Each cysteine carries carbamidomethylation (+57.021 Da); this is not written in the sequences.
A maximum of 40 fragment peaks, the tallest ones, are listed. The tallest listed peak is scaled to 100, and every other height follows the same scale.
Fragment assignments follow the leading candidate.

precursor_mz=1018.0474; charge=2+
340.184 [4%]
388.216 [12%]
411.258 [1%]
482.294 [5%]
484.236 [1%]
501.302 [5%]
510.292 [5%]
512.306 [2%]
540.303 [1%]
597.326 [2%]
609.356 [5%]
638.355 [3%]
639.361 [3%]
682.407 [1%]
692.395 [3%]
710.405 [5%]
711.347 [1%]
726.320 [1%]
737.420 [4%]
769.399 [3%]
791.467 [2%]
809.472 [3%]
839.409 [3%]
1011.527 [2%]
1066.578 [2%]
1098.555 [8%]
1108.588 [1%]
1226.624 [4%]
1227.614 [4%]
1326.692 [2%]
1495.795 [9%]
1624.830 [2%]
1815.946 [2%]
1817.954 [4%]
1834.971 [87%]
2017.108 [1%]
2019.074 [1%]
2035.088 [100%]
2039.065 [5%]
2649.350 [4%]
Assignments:
  340.184 PLE internal
  388.216 y4
  411.258 b4
  501.302 y5
  510.292 PLEGL internal
  512.306 a5
  540.303 b5
  597.326 b6
  609.356 PLEGLV internal
  638.355 y6
  682.407 a7
  692.395 b7-H2O
  710.405 b7
  769.399 y7
  791.467 b8-H2O
  809.472 b8
  1011.527 y9
  1098.555 y10
  1226.624 y11
  1495.795 y14
  1624.830 y15
  1817.954 y17-NH3
  1834.971 y17
  2035.088 precursor
Assignment: SIPLEGLVQSELMHLPSGK
Match confidence: 99%
Alternative assignments: n/a
Elemental formula: C90H151N23O28S
Calculated monoisotopic mass: 2034.0820 Da
Precursor error: -0.8 ppm
Bond coverage: 12 of 18
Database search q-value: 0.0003
Measured neutral mass: 2034.080 Da
Residues the ladder does not order: S1-I2, P3-L4, E11-L12, P16-K19

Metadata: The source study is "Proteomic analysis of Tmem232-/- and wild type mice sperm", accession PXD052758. Organism: Mus musculus. Sample conditions: material: sperm from caudal epididymis; time: 8 weeks old; multiplexed genotypes: Tmem232 knockout and wild type. The proteins underwent trypsin digestion. Acquisition instrument: timsTOF Pro. Where isotope peaks gave a fragment's charge, it was converted to its singly charged m/z.